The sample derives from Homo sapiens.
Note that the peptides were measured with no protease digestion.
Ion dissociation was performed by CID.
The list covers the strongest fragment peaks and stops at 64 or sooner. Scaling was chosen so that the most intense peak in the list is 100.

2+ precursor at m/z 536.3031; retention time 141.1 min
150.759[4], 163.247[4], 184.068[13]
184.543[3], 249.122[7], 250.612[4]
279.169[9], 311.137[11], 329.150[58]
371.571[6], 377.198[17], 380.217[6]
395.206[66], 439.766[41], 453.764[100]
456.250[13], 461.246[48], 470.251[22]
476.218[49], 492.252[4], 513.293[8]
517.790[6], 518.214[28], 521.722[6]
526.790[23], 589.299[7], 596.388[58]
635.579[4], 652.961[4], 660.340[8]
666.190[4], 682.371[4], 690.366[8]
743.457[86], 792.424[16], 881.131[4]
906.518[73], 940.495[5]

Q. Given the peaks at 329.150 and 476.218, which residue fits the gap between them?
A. The spacing of 147.068 matches phenylalanine (F), whose residue mass is 147.068.

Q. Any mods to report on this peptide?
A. Nope.

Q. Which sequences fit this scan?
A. GRVVALFYF
Conf.: high

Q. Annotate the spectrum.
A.
311.137 y2-H2O
329.150 y2
453.764 b8++
476.218 y3
589.299 y4
596.388 b6
660.340 y5
743.457 b7
906.518 b8

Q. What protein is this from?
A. Apoptosis regulator BAX (BAX, Q07812), residues 108 to 116.

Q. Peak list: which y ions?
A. y2, y3, y4 and y5.

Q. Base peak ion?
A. m/z 453.764 is assigned as b8++, that is, the first 8 residues (GRVVALFY), charge 2+.

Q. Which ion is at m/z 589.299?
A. m/z: 589.299 | Ion: y4 | Description: the last 4 residues (LFYF), charge 1+